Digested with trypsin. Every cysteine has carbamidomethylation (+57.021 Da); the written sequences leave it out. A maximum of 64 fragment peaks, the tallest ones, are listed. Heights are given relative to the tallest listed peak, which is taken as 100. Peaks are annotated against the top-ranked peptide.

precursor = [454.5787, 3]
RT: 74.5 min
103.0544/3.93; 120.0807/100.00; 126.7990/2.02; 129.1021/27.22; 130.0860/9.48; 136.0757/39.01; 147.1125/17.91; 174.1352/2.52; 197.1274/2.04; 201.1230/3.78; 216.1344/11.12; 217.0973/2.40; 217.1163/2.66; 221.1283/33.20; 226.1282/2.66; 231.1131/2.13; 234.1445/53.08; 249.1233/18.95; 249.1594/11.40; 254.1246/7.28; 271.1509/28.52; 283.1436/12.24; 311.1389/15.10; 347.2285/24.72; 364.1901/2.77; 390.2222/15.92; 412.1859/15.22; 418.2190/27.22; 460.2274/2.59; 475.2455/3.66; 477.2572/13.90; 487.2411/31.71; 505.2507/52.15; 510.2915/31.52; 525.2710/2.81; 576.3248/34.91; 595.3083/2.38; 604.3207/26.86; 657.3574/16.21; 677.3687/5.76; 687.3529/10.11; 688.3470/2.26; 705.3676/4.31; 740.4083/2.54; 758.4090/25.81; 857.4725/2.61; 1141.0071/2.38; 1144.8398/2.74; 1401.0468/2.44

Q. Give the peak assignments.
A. 120.0807 = imm. F; 234.1445 = y2+; 505.2507 = b4+; 576.3248 = a5+; 221.1283 = internal-TF-CO; 487.2411 = b4-H2O+; 510.2915 = y4+; 271.1509 = b2+; 129.1021 = y1-H2O+; 418.2190 = b3+; 604.3207 = b5+; 758.4090 = y6+; 347.2285 = y3+; 249.1233 = internal-TF; 147.1125 = y1+; 657.3574 = y5+; 390.2222 = a3+; 412.1859 = internal-TFY; 311.1389 = internal-FY; 477.2572 = a4+; 283.1436 = internal-FY-CO; 216.1344 = y2-H2O+; 687.3529 = b6-H2O+; 130.0860 = y1-NH3+; 254.1246 = b2-NH3+; 677.3687 = a6+; 705.3676 = b6+; 201.1230 = internal-VT; 525.2710 = internal-TFYL; 364.1901 = internal-YLS; 217.1163 = y2-NH3+; 857.4725 = y7+; 688.3470 = b6-NH3+; 231.1131 = internal-TF-H2O

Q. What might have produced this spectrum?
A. RNFSVTFYLSK, probability 0.99

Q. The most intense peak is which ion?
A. m/z 120.0807 is due to imm. F, that is, the immonium ion of phenylalanine.

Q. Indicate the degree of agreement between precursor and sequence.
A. Expected m/z 454.5786; deviation +0.2 ppm.

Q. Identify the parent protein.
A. CopG family transcriptional regulator (EC547_02820, A0AB37V0A3, Helicobacter pylori), residues 22 to 32; it is shared, with other genes numbering 17.

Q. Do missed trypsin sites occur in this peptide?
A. Missed sites: 1, after R1.